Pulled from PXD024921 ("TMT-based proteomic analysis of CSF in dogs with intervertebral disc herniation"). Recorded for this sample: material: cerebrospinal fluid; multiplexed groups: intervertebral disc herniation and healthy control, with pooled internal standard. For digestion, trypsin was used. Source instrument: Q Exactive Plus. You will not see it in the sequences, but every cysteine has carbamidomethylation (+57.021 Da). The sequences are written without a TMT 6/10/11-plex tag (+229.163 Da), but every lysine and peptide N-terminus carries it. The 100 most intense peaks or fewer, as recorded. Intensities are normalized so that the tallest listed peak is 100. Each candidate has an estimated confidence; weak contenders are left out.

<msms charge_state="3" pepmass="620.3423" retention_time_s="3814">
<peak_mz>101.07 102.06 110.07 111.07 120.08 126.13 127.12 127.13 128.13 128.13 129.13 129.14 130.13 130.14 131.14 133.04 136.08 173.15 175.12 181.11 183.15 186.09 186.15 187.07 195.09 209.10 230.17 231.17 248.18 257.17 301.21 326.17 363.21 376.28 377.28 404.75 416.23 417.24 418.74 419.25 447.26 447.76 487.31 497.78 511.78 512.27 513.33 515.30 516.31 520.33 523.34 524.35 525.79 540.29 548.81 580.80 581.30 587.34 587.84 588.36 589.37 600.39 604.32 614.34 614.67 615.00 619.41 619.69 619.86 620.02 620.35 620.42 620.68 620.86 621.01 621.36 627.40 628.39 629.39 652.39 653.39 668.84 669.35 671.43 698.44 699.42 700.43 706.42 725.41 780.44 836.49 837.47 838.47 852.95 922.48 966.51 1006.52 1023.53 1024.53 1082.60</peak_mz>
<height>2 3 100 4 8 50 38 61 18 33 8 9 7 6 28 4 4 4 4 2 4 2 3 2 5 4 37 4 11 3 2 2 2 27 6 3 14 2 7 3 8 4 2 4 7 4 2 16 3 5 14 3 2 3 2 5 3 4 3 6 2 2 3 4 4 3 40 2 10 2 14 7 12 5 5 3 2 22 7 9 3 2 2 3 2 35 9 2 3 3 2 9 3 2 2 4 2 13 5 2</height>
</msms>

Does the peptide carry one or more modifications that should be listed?
None to report.

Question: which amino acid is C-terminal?
Lysine (K).

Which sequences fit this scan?
ADVLAHGEGQEFK
Probability: 99%

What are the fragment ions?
{"376.28": "y1", "523.34": "y2", "652.39": "y3", "780.44": "y4", "837.47": "y5", "966.51": "y6", "1023.53": "y7", "580.80": "y8++", "301.21": "b1", "416.23": "b2", "515.30": "b3", "628.39": "b4", "699.42": "b5", "418.74": "b6++", "447.26": "b7++", "511.78": "b8++", "540.29": "b9++", "604.32": "b10++", "668.84": "b11++", "487.31": "a3", "600.39": "a4", "671.43": "a5", "614.34": "prec-H2O+++", "181.11": "int AH-CO", "186.09": "int GQ", "187.07": "int GE", "195.09": "int HG", "209.10": "int AH", "101.07": "Imm-Q", "102.06": "Imm-E", "110.07": "Imm-H", "120.08": "Imm-F", "230.17": "cleaved tag", "126.13": "reporter", "127.12": "reporter", "127.13": "reporter", "128.13": "reporter", "128.13": "reporter", "129.13": "reporter", "129.14": "reporter", "130.13": "reporter", "130.14": "reporter", "131.14": "reporter", "111.07": "Imm-H isotope", "231.17": "cleaved tag isotope", "377.28": "y1 isotope", "417.24": "b2 isotope", "419.25": "b6++ isotope", "447.76": "b7++ isotope", "512.27": "b8++ isotope", "516.31": "b3 isotope", "524.35": "y2 isotope", "581.30": "y8++ isotope", "614.67": "prec-H2O+++ isotope", "629.39": "b4 isotope", "653.39": "y3 isotope", "700.43": "b5 isotope", "838.47": "y5 isotope", "1024.53": "y7 isotope"}
Looks chimeric with: VTASHPLDTWGSK (3+, m/z 619.68): y3 520.33, b4 588.36, b5 725.41, y6 922.48